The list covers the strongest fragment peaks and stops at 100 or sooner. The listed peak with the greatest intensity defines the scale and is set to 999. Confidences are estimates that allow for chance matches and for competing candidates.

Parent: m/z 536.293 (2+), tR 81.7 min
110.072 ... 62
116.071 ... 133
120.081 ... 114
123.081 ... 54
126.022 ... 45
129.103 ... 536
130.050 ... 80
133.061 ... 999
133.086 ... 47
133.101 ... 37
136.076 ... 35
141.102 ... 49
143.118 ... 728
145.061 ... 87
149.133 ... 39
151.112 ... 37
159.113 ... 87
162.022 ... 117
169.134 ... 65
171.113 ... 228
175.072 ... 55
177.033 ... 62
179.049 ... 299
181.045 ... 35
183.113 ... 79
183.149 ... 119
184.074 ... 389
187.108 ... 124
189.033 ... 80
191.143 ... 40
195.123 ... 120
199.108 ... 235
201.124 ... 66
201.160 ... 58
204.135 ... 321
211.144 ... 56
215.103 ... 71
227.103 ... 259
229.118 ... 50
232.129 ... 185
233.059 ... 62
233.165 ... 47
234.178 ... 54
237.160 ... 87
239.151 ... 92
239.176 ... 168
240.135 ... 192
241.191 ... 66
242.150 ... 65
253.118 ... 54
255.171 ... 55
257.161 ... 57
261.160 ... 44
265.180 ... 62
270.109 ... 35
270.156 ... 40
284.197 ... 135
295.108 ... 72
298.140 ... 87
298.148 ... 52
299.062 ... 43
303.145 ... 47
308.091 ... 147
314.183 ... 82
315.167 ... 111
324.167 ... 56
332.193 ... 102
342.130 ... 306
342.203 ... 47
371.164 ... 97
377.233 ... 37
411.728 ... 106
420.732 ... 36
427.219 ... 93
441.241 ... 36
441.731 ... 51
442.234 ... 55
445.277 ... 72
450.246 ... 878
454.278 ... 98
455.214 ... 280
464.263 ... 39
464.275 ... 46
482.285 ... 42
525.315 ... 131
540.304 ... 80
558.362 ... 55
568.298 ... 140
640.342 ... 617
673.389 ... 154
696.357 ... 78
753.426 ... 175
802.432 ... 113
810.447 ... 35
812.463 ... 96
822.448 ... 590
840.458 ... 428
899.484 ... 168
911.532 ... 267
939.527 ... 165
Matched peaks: {"y1+": 133.06, "y2-NH3+": 215.10, "y2+": 232.13, "b2+": 270.16, "b3-NH3+": 324.17, "b8-H2O++": 411.73, "b8++": 420.73, "b4+": 454.28, "b5+": 525.32, "b6+": 640.34, "b7+": 753.43, "y8+": 802.43, "a8+": 812.46, "b8-H2O+": 822.45, "b8+": 840.46, "a9+": 911.53, "b9+": 939.53}
Peptide call: (ac)-ARALADLSVN (99%)
Theoretical neutral mass: 1070.5720 Da | Explained intensity: 30% | Bonds covered: 7 of 9 | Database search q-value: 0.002 | From protein: Carbohydrate-responsive element-binding protein (Mlxipl, Q99MZ3) | Residues: 2-11 | Protein's organism: Mus musculus | Precursor neutral mass: 1070.571 Da

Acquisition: Source organism: Mus musculus. Recorded for this sample: material: liver; strain: C57BL/KS; genotype: Lepr db/+; health: lean control; time: age 15 weeks. The peptides under study were measured in the absence of a protease digestion step. Precursor fragmentation: HCD.